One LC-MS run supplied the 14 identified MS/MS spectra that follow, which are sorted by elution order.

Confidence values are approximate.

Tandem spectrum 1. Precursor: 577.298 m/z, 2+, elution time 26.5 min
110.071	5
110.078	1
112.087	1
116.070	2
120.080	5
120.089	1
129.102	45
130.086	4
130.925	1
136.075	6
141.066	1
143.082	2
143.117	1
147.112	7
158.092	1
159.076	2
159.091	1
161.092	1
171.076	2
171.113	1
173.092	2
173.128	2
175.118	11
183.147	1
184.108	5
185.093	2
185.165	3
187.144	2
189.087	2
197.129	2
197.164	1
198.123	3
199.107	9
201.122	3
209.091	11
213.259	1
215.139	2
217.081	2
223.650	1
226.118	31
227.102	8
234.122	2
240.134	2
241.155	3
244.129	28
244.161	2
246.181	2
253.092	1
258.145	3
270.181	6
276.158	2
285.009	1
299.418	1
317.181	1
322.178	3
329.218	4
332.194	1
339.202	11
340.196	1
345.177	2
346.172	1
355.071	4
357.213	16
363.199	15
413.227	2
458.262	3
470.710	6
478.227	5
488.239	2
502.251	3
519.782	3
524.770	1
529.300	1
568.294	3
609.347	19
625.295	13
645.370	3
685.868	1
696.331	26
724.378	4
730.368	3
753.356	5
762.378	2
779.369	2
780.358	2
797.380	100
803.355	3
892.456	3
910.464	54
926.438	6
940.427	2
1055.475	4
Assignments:
ion	m/z
imm. R-NH3	112.09
imm. F	120.08
y_1-NH3	158.09
internal-ST-CO	161.09
internal-ST-H2O	171.08
internal-TA	173.09
y_1	175.12
internal-IT-CO	187.14
internal-ST	189.09
internal-IT-H2O	197.13
internal-IT	215.14
b_2-H2O	226.12
b_2-NH3	227.10
b_2	244.13
a_3	329.22
b_3-H2O	339.20
y_3-NH3	346.17
b_3	357.21
y_3	363.20
b_4	458.26
y_4	478.23
y_9^2	519.78
b_5	529.30
precursor-H2O^2	568.29
y_5	625.30
y_6	696.33
y_7-H2O	779.37
y_7-NH3	780.36
y_7	797.38
y_8-H2O	892.46
y_8	910.46
Sequence: DKITAFDSTR
Match confidence: 99%
Next best: -
Cleavages seen: 8 of 9
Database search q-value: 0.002

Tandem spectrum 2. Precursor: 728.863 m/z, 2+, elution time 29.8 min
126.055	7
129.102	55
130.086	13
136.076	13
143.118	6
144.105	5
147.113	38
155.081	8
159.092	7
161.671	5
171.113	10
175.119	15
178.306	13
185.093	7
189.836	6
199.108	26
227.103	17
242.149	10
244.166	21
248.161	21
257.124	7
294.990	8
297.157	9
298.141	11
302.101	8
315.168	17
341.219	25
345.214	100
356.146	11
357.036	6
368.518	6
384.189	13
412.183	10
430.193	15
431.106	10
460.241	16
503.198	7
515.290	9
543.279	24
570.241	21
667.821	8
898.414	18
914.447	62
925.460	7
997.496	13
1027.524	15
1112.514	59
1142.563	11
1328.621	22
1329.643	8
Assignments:
ion	m/z
y_1-H2O	129.10
y_1-NH3	130.09
y_1	147.11
internal-PT-CO	171.11
internal-PT	199.11
internal-PE	227.10
y_2	248.16
internal-GDE	302.10
y_3	345.21
internal-PEE	356.15
b_4-H2O	412.18
b_4	430.19
y_4	460.24
b_5	543.28
internal-PEEVD	570.24
b_8	898.41
y_8	914.45
b_9	997.50
y_9	1027.52
b_10	1112.51
y_12	1328.62
Sequence: KGDELPEEVDPTK
Match confidence: 85%
Next best: KGEDLPEEVDPTK (prob. 10%)
The peaks leave doubt about the order of one residue pair.
Cleavages seen: 8 of 12
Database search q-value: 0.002

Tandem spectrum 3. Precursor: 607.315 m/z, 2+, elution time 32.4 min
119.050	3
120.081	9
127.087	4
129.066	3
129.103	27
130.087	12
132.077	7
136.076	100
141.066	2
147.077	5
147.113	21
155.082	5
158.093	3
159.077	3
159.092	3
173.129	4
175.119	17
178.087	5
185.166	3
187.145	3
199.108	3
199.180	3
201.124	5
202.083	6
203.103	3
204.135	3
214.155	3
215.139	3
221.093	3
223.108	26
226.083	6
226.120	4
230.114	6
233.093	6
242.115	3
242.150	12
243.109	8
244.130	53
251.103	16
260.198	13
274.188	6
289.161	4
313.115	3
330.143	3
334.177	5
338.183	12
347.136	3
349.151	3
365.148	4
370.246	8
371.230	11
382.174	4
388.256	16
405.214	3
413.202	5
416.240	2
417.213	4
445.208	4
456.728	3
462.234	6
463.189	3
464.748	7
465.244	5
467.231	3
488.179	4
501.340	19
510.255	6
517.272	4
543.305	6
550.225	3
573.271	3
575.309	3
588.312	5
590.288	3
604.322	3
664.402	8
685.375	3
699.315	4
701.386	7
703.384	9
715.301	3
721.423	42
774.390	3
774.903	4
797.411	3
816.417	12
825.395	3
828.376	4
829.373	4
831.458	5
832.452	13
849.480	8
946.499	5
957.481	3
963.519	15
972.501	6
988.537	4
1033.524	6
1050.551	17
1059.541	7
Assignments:
ion	m/z
a_2	127.09
b_2	155.08
y_1-NH3	158.09
y_1	175.12
b_3	242.12
y_2	289.16
y_4	517.27
y_5	588.31
y_6	701.39
y_7	816.42
y_9	972.50
y_10	1059.54
Sequence: GPSGVDLAVENR
Match confidence: 90%
Next best: -
Cleavages seen: 8 of 11
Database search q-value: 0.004

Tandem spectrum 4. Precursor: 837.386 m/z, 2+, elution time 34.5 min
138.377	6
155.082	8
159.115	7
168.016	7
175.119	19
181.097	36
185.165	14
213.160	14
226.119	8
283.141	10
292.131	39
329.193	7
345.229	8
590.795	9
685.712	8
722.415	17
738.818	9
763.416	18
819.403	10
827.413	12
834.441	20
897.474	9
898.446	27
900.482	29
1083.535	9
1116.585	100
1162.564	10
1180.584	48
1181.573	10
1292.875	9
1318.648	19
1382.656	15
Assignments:
ion	m/z
y_1	175.12
internal-PGQ	283.14
b_2	292.13
y_3	345.23
y_11^2	590.80
y_7-CH4SO	763.42
y_7	827.41
y_8	898.45
y_10	1083.54
y_11-CH4SO	1116.59
y_11-H2O	1162.56
y_11	1180.58
y_13-CH4SO	1318.65
y_13	1382.66
Sequence: YQSDPGQATAYM(+15.99)LGR
Match confidence: 99%
Next best: -
Cleavages seen: 7 of 14
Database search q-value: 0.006

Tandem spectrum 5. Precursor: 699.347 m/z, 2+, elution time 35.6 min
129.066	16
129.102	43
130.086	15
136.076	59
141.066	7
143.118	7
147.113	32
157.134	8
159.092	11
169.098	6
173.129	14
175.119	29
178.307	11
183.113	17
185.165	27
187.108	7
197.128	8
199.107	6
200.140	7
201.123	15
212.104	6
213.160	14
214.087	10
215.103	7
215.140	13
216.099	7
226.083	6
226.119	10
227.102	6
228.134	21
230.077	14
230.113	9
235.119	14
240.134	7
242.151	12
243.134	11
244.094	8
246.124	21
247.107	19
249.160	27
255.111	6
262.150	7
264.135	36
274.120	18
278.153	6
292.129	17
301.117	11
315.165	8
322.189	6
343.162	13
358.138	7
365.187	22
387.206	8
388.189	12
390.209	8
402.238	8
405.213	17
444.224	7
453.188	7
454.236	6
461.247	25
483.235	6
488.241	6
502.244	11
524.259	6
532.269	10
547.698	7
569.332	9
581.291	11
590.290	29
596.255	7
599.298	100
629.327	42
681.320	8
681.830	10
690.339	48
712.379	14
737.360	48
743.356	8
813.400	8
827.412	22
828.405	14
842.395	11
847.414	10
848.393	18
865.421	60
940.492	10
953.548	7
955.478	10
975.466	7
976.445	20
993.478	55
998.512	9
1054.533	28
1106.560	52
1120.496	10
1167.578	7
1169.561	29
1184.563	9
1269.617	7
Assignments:
ion	m/z
imm. Y	136.08
y_1	175.12
y_2	262.15
a_2	264.14
b_2-H2O	274.12
b_2	292.13
b_3-H2O	387.21
b_3-NH3	388.19
y_3	390.21
b_3	405.21
y_4-NH3	444.22
y_4	461.25
y_8-H2O^2	488.24
y_5	590.29
precursor-H2O^2	690.34
y_6	737.36
y_7-H2O	847.41
y_7-NH3	848.39
y_7	865.42
y_8-H2O	975.47
y_8-NH3	976.45
y_8	993.48
y_9	1106.56
y_10	1269.62
Sequence: QYLQQFEAQSR
Match confidence: 99%
Next best: -
Cleavages seen: 10 of 10
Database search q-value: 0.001

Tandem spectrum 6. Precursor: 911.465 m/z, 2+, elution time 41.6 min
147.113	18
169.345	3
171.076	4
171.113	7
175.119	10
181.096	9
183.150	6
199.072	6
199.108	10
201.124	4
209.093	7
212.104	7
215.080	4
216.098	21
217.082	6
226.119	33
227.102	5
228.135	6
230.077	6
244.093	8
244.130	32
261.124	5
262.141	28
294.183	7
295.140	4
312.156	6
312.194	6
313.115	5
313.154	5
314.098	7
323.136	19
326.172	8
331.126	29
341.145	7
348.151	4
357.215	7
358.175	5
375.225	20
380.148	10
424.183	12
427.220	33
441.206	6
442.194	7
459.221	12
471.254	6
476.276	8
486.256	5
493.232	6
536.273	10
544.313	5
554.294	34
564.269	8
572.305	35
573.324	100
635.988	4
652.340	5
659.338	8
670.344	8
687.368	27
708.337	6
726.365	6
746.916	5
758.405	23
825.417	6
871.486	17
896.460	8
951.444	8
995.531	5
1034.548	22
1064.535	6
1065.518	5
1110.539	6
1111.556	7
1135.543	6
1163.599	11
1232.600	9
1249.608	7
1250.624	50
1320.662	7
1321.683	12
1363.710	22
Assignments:
ion	m/z
y_1	147.11
internal-PT-CO	171.11
internal-PT-H2O	181.10
internal-SE-H2O	199.07
internal-PT	199.11
internal-LS	201.12
internal-NP	212.10
internal-NE-CO	216.10
internal-SE	217.08
internal-NE	244.09
y_2-H2O	244.13
y_2	262.14
internal-PTL-H2O	294.18
internal-NPT-H2O	295.14
internal-PTL	312.19
b_3-H2O	313.12
internal-NPT	313.15
b_3-NH3	314.10
b_3	331.13
y_3-H2O	357.22
y_3	375.23
internal-SEY	380.15
internal-PTLD	427.22
b_4-H2O	441.21
b_4-NH3	442.19
b_4	459.22
y_4	476.28
internal-LSEY	493.23
a_5	544.31
b_5-H2O	554.29
b_5	572.31
y_5	573.32
b_6	659.34
y_6-NH3	670.34
y_6	687.37
y_7	758.41
y_8	871.49
b_8	951.44
y_9	1034.55
b_9	1064.54
y_10	1163.60
b_11	1249.61
y_11	1250.62
y_12	1363.71
Sequence: SNEKLSEYLANPTLDK
Match confidence: 98%
Next best: -
Cleavages seen: 13 of 15
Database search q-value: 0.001

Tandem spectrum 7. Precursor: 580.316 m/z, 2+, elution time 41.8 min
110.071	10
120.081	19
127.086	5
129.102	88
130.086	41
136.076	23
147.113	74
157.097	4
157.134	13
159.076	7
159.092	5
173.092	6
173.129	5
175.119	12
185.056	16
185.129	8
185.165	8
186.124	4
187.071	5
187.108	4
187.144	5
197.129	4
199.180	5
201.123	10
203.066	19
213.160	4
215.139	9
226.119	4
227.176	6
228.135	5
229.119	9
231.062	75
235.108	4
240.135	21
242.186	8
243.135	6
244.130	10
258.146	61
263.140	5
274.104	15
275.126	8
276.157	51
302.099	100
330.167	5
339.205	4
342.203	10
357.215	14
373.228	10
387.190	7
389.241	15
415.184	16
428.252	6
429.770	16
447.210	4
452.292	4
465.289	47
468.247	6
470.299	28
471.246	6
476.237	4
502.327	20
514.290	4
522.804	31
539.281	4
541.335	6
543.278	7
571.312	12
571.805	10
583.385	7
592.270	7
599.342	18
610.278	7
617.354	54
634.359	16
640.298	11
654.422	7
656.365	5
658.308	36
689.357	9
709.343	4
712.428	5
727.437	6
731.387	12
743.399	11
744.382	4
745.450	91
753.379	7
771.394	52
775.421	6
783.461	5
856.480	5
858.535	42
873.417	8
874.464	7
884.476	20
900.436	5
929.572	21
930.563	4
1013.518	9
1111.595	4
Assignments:
ion	m/z
y_1-H2O	129.10
y_1-NH3	130.09
y_1	147.11
internal-AL-CO	157.13
internal-DA-CO	159.08
internal-AL	185.13
internal-DA	187.07
internal-LI-CO	199.18
internal-DL-CO	201.12
a_2	203.07
internal-IE-CO	215.14
internal-LI	227.18
internal-DL	229.12
b_2	231.06
internal-LK	242.19
internal-IE	243.14
internal-KD	244.13
y_2-H2O	258.15
b_5-H2O^2	263.14
a_3	274.10
y_2	276.16
b_3	302.10
internal-DLI	342.20
internal-LKD	357.22
y_6^2	373.23
a_4	387.19
y_3	389.24
b_4	415.18
internal-DALK	428.25
y_7^2	429.77
y_8^2	465.29
internal-LKDL	470.30
internal-DLIE	471.25
y_4	502.33
y_9-NH3^2	514.29
y_9^2	522.80
b_5	543.28
precursor-H2O^2	571.31
precursor-NH3^2	571.81
y_5-H2O	599.34
y_5	617.35
b_6-H2O	640.30
b_6	658.31
y_6-H2O	727.44
a_7	743.40
y_6	745.45
b_7-H2O	753.38
b_7	771.39
a_8	856.48
y_7	858.54
b_8	884.48
y_8	929.57
b_9	1013.52
Sequence: DDALKDLIEK
Match confidence: 99%
Next best: -
Cleavages seen: 9 of 9
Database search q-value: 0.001

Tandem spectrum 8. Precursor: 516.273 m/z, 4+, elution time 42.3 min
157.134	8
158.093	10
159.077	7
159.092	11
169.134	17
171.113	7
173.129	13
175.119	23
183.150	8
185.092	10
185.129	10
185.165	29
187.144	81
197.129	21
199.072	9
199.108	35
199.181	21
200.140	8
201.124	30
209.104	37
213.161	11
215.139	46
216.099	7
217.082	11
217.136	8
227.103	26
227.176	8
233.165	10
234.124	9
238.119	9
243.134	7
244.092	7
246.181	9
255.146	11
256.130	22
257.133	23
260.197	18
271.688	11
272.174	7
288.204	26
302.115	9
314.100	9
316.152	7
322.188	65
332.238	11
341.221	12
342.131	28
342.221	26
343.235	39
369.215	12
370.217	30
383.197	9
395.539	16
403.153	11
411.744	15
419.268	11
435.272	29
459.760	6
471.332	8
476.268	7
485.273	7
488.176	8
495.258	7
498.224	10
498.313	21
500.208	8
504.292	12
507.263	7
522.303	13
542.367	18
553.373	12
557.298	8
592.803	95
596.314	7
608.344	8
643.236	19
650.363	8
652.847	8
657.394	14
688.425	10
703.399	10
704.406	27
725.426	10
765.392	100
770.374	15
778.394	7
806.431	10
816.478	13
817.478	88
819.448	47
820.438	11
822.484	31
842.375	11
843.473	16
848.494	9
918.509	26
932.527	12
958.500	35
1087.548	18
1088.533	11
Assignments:
ion	m/z
imm. W	159.09
b_2	209.10
y_2	246.18
y_5^2	271.69
b_3	322.19
y_3	343.24
b_4	435.27
y_4	471.33
b_5-H2O	504.29
b_5	522.30
y_5	542.37
b_6	650.36
y_6	657.39
y_7	843.47
y_8	958.50
b_10-NH3	1087.55
Sequence: AHLLSQEIPDDWDAKPVK
Match confidence: 99%
Next best: -
Cleavages seen: 12 of 17
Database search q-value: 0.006

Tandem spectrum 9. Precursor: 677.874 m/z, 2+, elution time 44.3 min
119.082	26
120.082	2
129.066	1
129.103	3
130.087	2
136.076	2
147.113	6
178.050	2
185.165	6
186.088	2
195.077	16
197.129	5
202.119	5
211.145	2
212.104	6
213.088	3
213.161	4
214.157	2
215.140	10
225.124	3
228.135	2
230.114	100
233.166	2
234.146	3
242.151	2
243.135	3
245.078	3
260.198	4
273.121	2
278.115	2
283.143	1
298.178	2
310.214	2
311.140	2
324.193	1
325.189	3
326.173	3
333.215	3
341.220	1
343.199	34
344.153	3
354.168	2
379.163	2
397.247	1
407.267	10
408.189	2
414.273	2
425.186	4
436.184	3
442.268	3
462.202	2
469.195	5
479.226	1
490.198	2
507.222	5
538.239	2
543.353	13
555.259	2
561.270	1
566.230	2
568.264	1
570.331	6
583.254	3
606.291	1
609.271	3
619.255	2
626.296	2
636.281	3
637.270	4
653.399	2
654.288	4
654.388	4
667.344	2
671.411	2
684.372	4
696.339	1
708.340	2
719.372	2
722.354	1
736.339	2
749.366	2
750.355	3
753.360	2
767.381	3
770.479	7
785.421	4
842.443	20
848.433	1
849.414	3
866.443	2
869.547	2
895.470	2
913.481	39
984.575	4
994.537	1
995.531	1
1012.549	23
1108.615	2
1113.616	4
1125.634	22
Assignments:
ion	m/z
imm. F	120.08
y_1-H2O	129.10
y_1-NH3	130.09
imm. Y	136.08
y_1	147.11
a_2	214.16
b_2-NH3	225.12
b_2	242.15
y_2	260.20
y_3	407.27
a_4	414.27
b_4	442.27
b_5	570.33
b_6-NH3	667.34
b_6	684.37
b_7	785.42
y_7-H2O	895.47
y_7	913.48
Sequence: QLSLQNTYFLK
Match confidence: 99%
Next best: -
Cleavages seen: 8 of 10
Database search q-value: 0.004

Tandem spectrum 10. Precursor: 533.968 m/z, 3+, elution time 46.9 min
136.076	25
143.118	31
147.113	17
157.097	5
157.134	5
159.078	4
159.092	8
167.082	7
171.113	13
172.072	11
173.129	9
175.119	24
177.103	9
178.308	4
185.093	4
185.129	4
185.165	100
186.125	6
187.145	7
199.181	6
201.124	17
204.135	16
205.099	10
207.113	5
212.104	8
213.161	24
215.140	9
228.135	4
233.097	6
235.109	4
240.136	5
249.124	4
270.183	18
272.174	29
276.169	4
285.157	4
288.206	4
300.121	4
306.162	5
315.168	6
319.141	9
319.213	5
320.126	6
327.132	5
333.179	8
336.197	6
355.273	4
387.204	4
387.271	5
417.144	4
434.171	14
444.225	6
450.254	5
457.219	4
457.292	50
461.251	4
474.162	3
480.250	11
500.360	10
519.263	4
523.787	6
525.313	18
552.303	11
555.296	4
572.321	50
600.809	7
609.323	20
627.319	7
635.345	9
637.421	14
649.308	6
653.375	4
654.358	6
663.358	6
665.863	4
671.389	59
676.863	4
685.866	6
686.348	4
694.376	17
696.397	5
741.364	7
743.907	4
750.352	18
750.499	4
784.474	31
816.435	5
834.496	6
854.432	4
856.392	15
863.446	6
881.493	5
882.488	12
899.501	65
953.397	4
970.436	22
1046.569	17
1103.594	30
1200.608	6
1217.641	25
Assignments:
ion	m/z
internal-GI-CO	143.12
internal-VG	157.10
internal-GI	171.11
internal-NG	172.07
y_1	175.12
internal-GF-CO	177.10
a_2	185.17
internal-GK	186.13
internal-GF	205.10
b_2	213.16
internal-IN	228.14
b_3	270.18
y_2	272.17
internal-GIN	285.16
internal-NGF	319.14
internal-GFD	320.13
y_6^2	336.20
internal-NGFD	434.17
y_8^2	450.25
y_4	457.29
y_9^2	523.79
y_10^2	552.30
y_5-NH3	555.30
y_5	572.32
y_11-NH3^2	600.81
y_11^2	609.32
y_6-H2O	653.38
y_6-NH3	654.36
y_12^2	665.86
y_6	671.39
y_13-NH3^2	685.87
y_13^2	694.38
y_14^2	743.91
y_7	784.47
b_8	816.44
y_8-H2O	881.49
y_8	899.50
y_9	1046.57
y_10	1103.59
y_11-NH3	1200.61
y_11	1217.64
Sequence: LVGINGFDIVDGKPR
Match confidence: 99%
Next best: -
Cleavages seen: 13 of 14
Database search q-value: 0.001

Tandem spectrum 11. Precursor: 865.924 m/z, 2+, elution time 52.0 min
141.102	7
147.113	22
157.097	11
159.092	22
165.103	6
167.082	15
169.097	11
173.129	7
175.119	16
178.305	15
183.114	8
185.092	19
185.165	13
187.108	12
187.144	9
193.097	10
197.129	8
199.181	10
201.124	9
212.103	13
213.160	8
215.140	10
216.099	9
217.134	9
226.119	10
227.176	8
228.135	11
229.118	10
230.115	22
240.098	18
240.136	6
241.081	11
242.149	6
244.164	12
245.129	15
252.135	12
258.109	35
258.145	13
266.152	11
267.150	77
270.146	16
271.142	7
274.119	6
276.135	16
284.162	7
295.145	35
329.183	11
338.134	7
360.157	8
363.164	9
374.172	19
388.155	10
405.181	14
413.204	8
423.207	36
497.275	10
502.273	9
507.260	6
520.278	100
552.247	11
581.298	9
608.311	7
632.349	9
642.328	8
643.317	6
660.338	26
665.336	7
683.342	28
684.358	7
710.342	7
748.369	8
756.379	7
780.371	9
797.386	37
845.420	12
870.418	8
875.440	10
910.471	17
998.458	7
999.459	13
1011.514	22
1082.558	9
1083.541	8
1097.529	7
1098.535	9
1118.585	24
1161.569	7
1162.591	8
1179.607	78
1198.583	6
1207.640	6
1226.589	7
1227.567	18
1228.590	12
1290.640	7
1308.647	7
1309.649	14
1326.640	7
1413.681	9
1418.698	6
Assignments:
ion	m/z
y_1	147.11
internal-PAT-H2O	252.14
y_2-H2O	258.15
a_2	267.15
internal-PAT	270.15
b_2	295.15
internal-TIN	329.18
internal-PFE	374.17
internal-FQE	405.18
b_3	423.21
internal-PATIN	497.28
y_4-H2O	502.27
y_4	520.28
b_4	552.25
y_10-H2O^2	581.30
internal-PATINY	660.34
y_5-H2O	665.34
y_5	683.34
y_12-NH3^2	710.34
y_6	797.39
y_7	910.47
y_8	1011.51
y_9	1082.56
y_10-NH3	1162.59
y_10	1179.61
y_12-H2O	1418.70
Sequence: FFQEPATINYPFEK
Match confidence: 99%
Next best: -
Cleavages seen: 10 of 13
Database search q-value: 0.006

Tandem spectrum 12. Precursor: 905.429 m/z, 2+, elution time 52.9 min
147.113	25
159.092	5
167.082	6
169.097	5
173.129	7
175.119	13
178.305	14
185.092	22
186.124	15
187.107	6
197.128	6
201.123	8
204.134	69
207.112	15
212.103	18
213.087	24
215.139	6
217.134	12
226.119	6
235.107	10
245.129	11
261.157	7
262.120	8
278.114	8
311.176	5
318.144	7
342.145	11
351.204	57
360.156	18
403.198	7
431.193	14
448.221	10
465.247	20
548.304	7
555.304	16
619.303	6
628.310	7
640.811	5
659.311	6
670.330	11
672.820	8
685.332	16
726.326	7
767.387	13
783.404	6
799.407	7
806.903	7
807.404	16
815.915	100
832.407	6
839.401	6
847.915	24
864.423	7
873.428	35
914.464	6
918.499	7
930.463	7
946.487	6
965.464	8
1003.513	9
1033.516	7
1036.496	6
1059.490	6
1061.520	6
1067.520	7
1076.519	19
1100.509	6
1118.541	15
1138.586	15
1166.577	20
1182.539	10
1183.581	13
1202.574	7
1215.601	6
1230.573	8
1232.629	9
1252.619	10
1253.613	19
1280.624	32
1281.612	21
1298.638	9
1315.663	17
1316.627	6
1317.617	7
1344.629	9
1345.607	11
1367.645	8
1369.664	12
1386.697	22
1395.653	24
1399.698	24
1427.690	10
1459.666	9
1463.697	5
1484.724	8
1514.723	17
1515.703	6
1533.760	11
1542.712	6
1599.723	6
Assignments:
ion	m/z
y_1	147.11
a_2	185.09
y_2-H2O	186.12
y_2-NH3	187.11
y_2	204.13
b_2	213.09
b_3-H2O	342.15
y_3	351.20
b_3	360.16
a_4	403.20
b_4	431.19
y_4-NH3	448.22
y_4	465.25
internal-PFAM(+15.99)R	619.30
y_5	628.31
b_6-CH4SO	670.33
y_6	685.33
internal-PFFGYN	726.33
b_7-CH4SO	767.39
y_14-CH4SO^2	815.92
y_7	832.41
y_14-NH3^2	839.40
y_14^2	847.92
precursor-CH4SO^2	873.43
y_9-NH3	1059.49
b_9-CH4SO	1061.52
y_9	1076.52
b_10-CH4SO	1118.54
b_10	1182.54
y_10-NH3	1215.60
y_10	1232.63
b_11-CH4SO	1281.61
y_11-CH4SO	1315.66
a_11	1317.62
b_11	1345.61
y_12-CH4SO	1386.70
b_12-CH4SO	1395.65
b_12	1459.67
y_13-CH4SO	1533.76
b_13-CH4SO	1542.71
Sequence: DPFAM(+15.99)RPFFGYNFGK
Match confidence: 99%
Next best: -
Cleavages seen: 13 of 14
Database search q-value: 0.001

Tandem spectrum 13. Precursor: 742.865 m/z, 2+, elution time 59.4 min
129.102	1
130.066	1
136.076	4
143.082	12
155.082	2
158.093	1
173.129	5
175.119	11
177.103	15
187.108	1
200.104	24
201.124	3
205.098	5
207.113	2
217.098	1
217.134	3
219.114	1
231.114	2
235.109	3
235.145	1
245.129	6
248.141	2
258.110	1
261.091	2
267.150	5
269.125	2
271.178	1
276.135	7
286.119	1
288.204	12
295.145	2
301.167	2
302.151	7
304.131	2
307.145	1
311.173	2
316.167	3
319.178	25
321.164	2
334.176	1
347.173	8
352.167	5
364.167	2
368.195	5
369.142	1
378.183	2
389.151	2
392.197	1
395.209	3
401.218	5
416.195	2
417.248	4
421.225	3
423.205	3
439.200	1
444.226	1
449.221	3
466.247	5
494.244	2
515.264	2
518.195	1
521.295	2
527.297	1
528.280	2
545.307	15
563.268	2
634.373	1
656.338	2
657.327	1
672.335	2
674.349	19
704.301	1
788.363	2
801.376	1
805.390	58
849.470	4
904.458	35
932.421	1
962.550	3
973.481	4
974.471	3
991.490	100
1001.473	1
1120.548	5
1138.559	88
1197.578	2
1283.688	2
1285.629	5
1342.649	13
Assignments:
ion	m/z
b_2	143.08
y_1-NH3	158.09
y_1	175.12
internal-GF-CO	177.10
internal-SV	187.11
b_3	200.10
internal-GF	205.10
internal-FS-CO	207.11
internal-FS-H2O	217.10
internal-FS	235.11
internal-EQ	258.11
internal-ME	261.09
internal-FF-CO	267.15
y_2-NH3	271.18
internal-AGF	276.14
y_2	288.20
internal-FF	295.15
internal-FSV-H2O	316.17
a_4	319.18
internal-FSV	334.18
b_4	347.17
internal-GFF	352.17
internal-MEQ	389.15
y_3	417.25
internal-AGFF	423.21
internal-GFFS	439.20
a_5	466.25
b_5	494.24
internal-MEQE	518.20
y_4-H2O	527.30
y_4-NH3	528.28
y_4	545.31
b_6-H2O	563.27
y_5-H2O	656.34
y_5-NH3	657.33
y_5	674.35
y_6-NH3	788.36
y_6	805.39
y_7	904.46
y_8-H2O	973.48
y_8-NH3	974.47
y_8	991.49
y_9-H2O	1120.55
y_9	1138.56
y_10	1285.63
y_11	1342.65
Sequence: AAGFFSVMEQEIR
Match confidence: 99%
Next best: -
Cleavages seen: 11 of 12
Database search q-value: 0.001

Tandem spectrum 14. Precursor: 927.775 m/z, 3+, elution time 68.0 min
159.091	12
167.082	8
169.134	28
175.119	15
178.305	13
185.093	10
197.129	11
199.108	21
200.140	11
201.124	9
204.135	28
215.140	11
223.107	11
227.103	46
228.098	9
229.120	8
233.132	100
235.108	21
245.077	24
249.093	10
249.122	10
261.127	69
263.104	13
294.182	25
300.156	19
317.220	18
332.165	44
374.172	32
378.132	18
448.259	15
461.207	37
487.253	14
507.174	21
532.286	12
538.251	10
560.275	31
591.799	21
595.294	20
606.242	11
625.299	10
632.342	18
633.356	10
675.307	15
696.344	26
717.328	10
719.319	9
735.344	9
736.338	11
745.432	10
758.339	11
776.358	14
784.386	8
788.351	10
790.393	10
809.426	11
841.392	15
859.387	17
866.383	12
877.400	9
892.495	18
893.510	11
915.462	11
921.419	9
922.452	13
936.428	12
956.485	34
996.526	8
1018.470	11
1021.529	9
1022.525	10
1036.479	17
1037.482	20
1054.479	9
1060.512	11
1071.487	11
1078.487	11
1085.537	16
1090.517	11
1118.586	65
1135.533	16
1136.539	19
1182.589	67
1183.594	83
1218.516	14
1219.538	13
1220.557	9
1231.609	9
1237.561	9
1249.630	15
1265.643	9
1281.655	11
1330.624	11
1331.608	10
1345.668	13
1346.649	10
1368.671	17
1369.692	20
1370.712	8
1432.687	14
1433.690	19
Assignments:
ion	m/z
b_2-CH4SO	197.13
y_2	204.14
a_2	233.13
b_2	261.13
internal-AEV	300.16
y_3	317.22
b_3	332.17
internal-PEF	374.17
y_4	448.26
b_4	461.21
internal-PEFL	487.25
b_5	560.28
y_10^2	591.80
y_5	595.29
y_6-CH4SO	632.34
b_6	675.31
y_6	696.34
internal-PEFLTM(+15.99)	735.34
y_7-CH4SO	745.43
b_7-H2O	758.34
b_7	776.36
y_7	809.43
b_8-H2O	859.39
b_8	877.40
y_8-CH4SO	892.50
y_9	1085.54
y_10-CH4SO	1118.59
y_10	1182.59
y_10 M+1	1183.59
y_11-CH4SO	1281.66
b_13-H2O	1331.61
y_11	1345.67
y_12	1432.69
y_12 M+1	1433.69
Sequence: M(+15.99)IAEVDTTNSGTISYPEFLTM(+15.99)MLGK
Match confidence: 95%
Next best: -
Cleavages seen: 17 of 24
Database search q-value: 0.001

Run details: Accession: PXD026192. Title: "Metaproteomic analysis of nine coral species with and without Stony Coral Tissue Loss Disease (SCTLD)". Sample details: organism: Pseudodiploria clivosa; material: coral nubbin (tissue with skeleton). Peptides were produced with trypsin as the protease. Which instrument? Orbitrap Fusion Lumos.